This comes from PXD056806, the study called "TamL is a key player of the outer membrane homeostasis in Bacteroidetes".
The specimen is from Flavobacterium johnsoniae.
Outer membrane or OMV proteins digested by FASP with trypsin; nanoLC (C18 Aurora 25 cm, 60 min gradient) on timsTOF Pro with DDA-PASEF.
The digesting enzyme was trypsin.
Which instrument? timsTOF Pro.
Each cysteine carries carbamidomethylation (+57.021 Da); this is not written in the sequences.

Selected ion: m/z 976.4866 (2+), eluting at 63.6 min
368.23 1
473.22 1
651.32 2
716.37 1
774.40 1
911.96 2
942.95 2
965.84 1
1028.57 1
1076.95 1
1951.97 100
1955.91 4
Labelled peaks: y15²⁺ 911.96 | y4-H2O 368.23 | precursor 1951.97
Proposed peptides: {"ELYIEREDFLEEAPAK": "60%"}
Precursor neutral mass: 1950.959 Da